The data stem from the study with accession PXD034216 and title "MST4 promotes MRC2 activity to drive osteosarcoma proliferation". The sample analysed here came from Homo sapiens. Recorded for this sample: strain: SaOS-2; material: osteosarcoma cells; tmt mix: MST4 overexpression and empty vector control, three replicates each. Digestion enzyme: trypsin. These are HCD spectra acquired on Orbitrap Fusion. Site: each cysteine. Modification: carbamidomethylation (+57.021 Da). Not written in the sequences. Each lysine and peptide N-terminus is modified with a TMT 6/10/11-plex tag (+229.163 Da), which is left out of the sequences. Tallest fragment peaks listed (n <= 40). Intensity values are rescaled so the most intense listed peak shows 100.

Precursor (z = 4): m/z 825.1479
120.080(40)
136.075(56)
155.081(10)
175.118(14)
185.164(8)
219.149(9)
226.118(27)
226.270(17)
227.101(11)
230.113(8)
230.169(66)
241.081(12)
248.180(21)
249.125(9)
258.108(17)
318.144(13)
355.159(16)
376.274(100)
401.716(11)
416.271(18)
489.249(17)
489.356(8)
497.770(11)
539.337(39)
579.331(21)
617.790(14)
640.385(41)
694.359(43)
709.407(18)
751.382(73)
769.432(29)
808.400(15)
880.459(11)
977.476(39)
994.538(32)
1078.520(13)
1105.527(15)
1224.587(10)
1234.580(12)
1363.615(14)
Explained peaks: 376.274 -> y1, 539.337 -> y2, 640.385 -> y3, 769.432 -> y4, 994.538 -> y6, 497.770 -> y6^2, 1224.587 -> y8, 416.271 -> b2, 579.331 -> b3, 694.359 -> b4, 751.382 -> b5, 977.476 -> b7, 1105.527 -> b8, 1234.580 -> b9, 1363.615 -> b10, 880.459 -> y5-NH3, 155.081 -> internal-GP, 226.118 -> internal-PQ, 227.101 -> internal-PE, 230.113 -> internal-EQ-CO, 249.125 -> internal-TF, 258.108 -> internal-EQ, 355.159 -> internal-PEQ, 120.080 -> imm. F, 136.075 -> imm. Y, 230.169 -> intact tag
Peptide call: SVYDGPEQEEYSTFVIDDPQETYK (confidence 99%)
Modified residues: only the fixed ones
Molecular formula: C142[13C]8H219N29[15N]2O52
Monoisotopic mass: 3296.5654 Da
Precursor mass error: -0.9 ppm
Measured neutral mass: 3296.562 Da
Order not shown by the fragments: S1-V2, P6-E7, Y11-I16, P19-Q20